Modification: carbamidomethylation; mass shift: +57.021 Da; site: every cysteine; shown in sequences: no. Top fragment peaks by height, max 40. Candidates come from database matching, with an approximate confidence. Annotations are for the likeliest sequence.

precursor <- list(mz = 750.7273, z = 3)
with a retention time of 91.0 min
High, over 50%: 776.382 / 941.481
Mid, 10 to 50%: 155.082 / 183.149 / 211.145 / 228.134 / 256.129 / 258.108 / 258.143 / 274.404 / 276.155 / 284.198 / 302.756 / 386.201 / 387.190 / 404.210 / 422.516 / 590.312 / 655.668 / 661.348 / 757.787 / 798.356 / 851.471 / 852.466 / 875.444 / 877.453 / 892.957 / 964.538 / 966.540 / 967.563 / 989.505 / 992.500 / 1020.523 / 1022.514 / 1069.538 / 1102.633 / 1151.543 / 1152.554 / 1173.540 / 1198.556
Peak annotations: 276.155 (y2) | 404.210 (y3) | 590.312 (y5) | 661.348 (y6) | 776.382 (y7) | 875.444 (y8) | 1022.514 (y9) | 1173.540 (y10) | 892.957 (y16++) | 941.481 (y17++) | 1020.523 (y19++) | 211.145 (b2) | 851.471 (b9) | 964.538 (b10) | 258.143 (y2-H2O) | 386.201 (y3-H2O) | 387.190 (y3-NH3) | 183.149 (a2) | 155.082 (internal-PG) | 228.134 (internal-LN) | 256.129 (internal-PGT) | 258.108 (internal-QE)
Peptide call: IPGTPSLNALIEFVDASVQEK plus a sodium ion in place of a proton (+21.982 Da), site not determined (0.90)
Protein: Small ribosomal subunit protein mS39 (Ptcd3, A1Z9A8)
Protein positions: 581-601
Taxon: Drosophila melanogaster
Observed mass: 2249.160 Da

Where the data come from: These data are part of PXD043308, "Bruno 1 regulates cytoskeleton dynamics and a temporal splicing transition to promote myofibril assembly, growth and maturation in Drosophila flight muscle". The sample material stems from Drosophila melanogaster. Recorded for this sample: material: flight muscle. Protease for the digest: trypsin. Fragmentation was carried out by HCD, with Q Exactive HF as the instrument.